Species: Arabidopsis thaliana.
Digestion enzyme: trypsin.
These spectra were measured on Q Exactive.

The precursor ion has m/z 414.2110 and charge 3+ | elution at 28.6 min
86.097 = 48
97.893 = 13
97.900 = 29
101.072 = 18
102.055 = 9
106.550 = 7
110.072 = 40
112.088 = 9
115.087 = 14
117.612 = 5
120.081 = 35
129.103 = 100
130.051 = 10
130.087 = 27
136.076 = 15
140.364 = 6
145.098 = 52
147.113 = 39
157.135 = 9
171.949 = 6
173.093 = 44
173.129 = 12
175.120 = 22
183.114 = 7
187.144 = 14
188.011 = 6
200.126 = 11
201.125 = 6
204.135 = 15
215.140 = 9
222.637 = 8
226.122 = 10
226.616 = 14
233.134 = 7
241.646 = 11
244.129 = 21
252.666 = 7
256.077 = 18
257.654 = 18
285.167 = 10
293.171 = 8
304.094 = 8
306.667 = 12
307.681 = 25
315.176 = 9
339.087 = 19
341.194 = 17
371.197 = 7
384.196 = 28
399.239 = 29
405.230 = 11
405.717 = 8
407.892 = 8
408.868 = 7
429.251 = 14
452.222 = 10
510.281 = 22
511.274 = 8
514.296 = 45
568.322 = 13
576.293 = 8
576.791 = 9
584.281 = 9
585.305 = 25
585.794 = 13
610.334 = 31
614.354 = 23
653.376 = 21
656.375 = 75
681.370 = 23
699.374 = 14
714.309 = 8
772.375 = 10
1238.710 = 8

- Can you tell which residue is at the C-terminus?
  Lysine (K)

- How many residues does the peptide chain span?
  The peptide has 11 residues.

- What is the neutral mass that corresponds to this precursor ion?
  1239.611 Da, i.e. (m/z − 1.00728) × 3.

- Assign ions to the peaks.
  147.113  y1
204.135  y2
341.194  y3
584.281  y5
285.167  b3
510.281  b5
772.375  b7
129.103  y1-18
130.087  y1-17
452.222  y4-17
226.616  y4-17(2+)
576.293  y10-18(2+)
576.791  y10-17(2+)
101.072  a2
110.072  Imm-H
112.088  Imm-R-17
120.081  Imm-F

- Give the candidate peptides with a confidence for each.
  #1 AGRPQFDQHGK (confidence 0.99)

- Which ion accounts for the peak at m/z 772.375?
  mz=772.375; ion=b7; description=the first 7 residues (AGRPQFD), charge 1+

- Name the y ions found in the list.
  y1, y2, y3 and y5.